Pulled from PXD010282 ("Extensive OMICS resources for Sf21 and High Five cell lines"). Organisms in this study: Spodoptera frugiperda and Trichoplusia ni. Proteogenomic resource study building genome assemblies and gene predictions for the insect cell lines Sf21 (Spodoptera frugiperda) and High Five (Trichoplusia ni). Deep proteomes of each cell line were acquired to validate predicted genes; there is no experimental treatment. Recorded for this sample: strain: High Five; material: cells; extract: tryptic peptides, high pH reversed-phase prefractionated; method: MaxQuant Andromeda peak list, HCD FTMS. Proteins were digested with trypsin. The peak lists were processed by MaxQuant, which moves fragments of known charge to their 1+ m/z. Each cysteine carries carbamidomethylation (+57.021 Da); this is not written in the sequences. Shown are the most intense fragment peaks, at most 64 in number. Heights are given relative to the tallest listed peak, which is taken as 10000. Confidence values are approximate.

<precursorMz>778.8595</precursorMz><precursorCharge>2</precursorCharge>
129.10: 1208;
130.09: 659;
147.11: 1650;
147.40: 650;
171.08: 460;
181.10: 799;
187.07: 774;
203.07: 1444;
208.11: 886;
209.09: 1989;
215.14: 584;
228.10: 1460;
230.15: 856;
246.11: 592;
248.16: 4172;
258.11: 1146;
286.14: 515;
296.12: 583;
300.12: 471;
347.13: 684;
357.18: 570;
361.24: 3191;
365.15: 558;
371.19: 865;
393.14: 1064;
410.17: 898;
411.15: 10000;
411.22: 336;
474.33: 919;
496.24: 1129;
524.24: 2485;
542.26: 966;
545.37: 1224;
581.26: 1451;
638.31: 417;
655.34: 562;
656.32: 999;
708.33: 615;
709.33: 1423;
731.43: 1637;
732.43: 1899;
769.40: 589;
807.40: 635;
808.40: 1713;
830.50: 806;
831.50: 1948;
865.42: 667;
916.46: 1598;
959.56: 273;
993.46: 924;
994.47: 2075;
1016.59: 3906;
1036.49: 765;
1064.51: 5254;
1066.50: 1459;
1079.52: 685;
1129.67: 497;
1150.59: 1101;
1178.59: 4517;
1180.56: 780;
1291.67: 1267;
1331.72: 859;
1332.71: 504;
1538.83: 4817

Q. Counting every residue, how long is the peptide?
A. 13 residues.

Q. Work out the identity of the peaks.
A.
m/z 147.11: y1 +K
m/z 248.16: y2 +T
m/z 411.22: y3 +Y
m/z 542.26: y4 +M
m/z 656.32: y5 +N
m/z 769.40: y6 +L
m/z 916.46: y7 +F
m/z 1079.52: y8 +Y
m/z 1180.56: y9 +T
m/z 246.11: b3 +STG
m/z 129.10: y1-H2O
m/z 130.09: y1-NH3
m/z 230.15: y2-H2O
m/z 171.08: b2-H2O
m/z 228.10: b3-H2O

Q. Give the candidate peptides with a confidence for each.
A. STGMTYFLNMYTK
Reliability: confident
Could also be: none in contention